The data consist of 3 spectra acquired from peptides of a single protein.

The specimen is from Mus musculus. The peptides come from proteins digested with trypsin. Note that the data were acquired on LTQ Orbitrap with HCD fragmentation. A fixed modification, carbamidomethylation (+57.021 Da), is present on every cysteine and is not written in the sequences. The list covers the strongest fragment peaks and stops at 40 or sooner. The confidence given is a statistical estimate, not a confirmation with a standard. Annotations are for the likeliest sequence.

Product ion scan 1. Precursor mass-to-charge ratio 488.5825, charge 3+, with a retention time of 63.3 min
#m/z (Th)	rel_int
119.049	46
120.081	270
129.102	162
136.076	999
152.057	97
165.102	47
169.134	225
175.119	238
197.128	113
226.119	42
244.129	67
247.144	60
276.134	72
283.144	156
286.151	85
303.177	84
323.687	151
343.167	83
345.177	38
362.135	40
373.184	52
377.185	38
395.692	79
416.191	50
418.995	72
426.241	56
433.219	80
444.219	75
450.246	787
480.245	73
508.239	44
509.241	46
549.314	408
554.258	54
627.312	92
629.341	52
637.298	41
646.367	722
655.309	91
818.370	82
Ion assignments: 120.081 [imm. F], 136.076 [imm. Y], 169.134 [int PV-CO], 175.119 [y1], 197.128 [int PV], 244.129 [int KD], 247.144 [int VF], 276.134 [int FQ], 283.144 [a2], 286.151 [y2-NH3], 303.177 [y2], 323.687 [y5^2+], 345.177 [int KDT], 433.219 [y3-NH3], 450.246 [y3], 508.239 [int KDTY], 549.314 [y4], 554.258 [b4], 627.312 [a5], 629.341 [y5-NH3], 637.298 [b5-H2O], 646.367 [y5], 655.309 [b5], 818.370 [b6]
Putative IDs: {"YFKDTYPVFQR": "high"}

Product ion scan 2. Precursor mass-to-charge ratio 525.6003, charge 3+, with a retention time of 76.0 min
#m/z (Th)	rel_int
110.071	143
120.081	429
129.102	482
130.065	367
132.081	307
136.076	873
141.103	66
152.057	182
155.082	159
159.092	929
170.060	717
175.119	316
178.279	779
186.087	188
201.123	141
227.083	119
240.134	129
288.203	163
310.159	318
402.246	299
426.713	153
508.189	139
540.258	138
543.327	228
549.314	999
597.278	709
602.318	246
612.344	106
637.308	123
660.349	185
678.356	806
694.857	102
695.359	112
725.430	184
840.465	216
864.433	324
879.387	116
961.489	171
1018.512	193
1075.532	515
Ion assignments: 120.081 [imm. F], 155.082 [int GP], 159.092 [imm. W], 175.119 [y1], 186.087 [int GQ], 288.203 [y2], 402.246 [y3], 540.258 [b5-NH3], 549.314 [y4], 597.278 [b6-NH3], 602.318 [y10^2+], 660.349 [y5-H2O], 678.356 [y5], 694.857 [y12^2+], 695.359 [y12^2+ 13C], 864.433 [y6], 961.489 [y7], 1018.512 [y8], 1075.532 [y9]
Putative IDs: {"WGQKGGPWEFNLR": "high"}

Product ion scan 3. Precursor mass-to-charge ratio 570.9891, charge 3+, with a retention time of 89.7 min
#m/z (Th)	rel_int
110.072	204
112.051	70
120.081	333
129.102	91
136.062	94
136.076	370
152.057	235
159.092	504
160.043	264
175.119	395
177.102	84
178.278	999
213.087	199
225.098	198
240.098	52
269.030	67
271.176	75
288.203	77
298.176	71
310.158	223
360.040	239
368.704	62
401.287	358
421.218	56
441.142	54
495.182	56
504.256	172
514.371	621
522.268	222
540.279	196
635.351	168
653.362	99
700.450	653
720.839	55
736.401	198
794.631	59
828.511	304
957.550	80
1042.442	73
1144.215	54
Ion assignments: 110.072 [imm. H], 159.092 [imm. W], 175.119 [y1], 225.098 [b2], 271.176 [y2-NH3], 288.203 [y2], 368.704 [b7-H2O^2+], 401.287 [y3], 421.218 [b4-H2O], 514.371 [y4], 522.268 [b5-H2O], 540.279 [b5], 635.351 [b6-H2O], 653.362 [b6], 700.450 [y5], 736.401 [b7-H2O], 828.511 [y6], 957.550 [y7]
Putative IDs: {"HSLTTLTEQWIILR": "high"}

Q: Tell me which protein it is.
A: Midasin (Mdn1, A2ANY6).